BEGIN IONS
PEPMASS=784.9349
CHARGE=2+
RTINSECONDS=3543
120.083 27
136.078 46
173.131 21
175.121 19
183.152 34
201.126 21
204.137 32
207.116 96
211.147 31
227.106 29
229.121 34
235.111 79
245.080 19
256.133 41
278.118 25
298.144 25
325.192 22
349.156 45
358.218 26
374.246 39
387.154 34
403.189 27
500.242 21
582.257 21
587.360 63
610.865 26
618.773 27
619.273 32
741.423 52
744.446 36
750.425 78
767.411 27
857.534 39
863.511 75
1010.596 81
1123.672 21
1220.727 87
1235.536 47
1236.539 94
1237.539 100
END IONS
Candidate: AYNPLFLYGGVGLGK (probable)
Modifications: none | Calculated mass: 1567.8399 Da | Share of listed intensity explained: 50% | Protein match: Chromosomal replication initiator protein DnaA (dnaA, A0A1D2KLJ2) | Measured neutral mass: 1567.855 Da | Residues whose order the peaks leave open: A1-Y2, L5-F6, G9-V11, G12-L13, G14-K15
Peak assignments: 204.14 (y(2)); 374.25 (y(4)); 587.36 (y(7)); 750.43 (y(8)); 863.51 (y(9)); 1123.67 (y(11)); 1220.73 (y(12)); 610.87 (y(12) 2+); 235.11 (b(2)); 349.16 (b(3)); 207.12 (a(2)); 183.15 (internal PL-CO); 211.15 (internal PL); 278.12 (internal YN); 325.19 (internal NPL); 358.22 (internal PLF); 120.08 (imm F); 136.08 (imm Y)

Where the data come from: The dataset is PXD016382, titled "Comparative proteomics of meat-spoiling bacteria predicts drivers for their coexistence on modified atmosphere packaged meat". Recorded for this sample: material: bacterial cells; medium: meat simulation medium; time: exponential growth phase. Peptides were produced with trypsin as the protease. Mass spectrometer: Q Exactive HF-X. Fragmentation method: HCD.